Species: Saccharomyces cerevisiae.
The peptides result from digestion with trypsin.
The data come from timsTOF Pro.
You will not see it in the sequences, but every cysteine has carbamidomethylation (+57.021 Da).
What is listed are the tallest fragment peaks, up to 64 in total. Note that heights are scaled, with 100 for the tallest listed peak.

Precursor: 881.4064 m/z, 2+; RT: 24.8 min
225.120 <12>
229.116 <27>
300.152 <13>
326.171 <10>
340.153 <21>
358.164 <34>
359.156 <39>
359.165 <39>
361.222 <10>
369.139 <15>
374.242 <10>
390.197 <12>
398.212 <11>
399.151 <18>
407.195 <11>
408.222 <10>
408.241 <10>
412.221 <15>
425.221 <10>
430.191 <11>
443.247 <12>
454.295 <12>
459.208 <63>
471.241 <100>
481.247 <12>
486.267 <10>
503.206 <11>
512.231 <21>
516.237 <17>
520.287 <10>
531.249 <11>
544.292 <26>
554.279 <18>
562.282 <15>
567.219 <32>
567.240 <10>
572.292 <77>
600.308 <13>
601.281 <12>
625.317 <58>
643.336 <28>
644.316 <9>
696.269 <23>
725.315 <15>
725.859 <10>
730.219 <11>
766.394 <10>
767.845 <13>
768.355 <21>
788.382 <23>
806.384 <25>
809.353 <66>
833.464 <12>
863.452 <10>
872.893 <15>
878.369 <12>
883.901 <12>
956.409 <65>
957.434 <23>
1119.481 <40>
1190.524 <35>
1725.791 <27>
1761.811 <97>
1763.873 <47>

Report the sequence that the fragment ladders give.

A precursor at m/z 881.4064 with charge 2+ means a neutral mass of 1760.798 Da.

The y ladder begins at 19.018 (water plus a proton) and is read from the C-terminus:
y ion 407.195: +388.177 = a gap, left open
y ion 567.219: +160.024 = C(+57.02)
y ion 696.269: +129.050 = E
y ion 809.353: +113.084 = L/I
y ion 956.409: +147.056 = F
y ion 1119.481: +163.072 = Y
y ion 1190.524: +71.043 = A
MH+ - last y ion: 571.28 = a gap, left open

We read the b series from the N-terminus, starting from a proton (1.007):
b2 229.116: +228.109 = a gap that may be D + L/I, or E + V, or M + P (this step gives no order)
b3 358.164: +129.048 = E
b4 471.241: +113.077 = L/I
b5 572.292: +101.051 = T
b6 643.336: +71.044 = A
b7 806.384: +163.048 = Y

These steps get as far as <gap 228.109>ELTAYFLEC<gap 388.177>, leaving the gaps open. Any L could be I.

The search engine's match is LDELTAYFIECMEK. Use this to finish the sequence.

LD accounts for the 228.109 gap (calc. 228.111).
MEK accounts for the 388.177 gap (calc. 388.178).
Whole peptide: calculated 1760.800 Da, measured 1760.798.

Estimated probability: 99%
Peak identities:
b4 471.24
precursor 1761.81
b5 572.29
y6 809.35
y7 956.41
int. DELT 459.21
b6-H2O 625.32
y8 1119.48
y9 1190.52
b3 358.16
y4 567.22
b6 643.34
b2 229.12
b7 806.38
y5 696.27
b7-H2O 788.38
b3-H2O 340.15
b5-H2O 554.28
precursor-NH3 2+ 872.89
a4 443.25
y3 407.20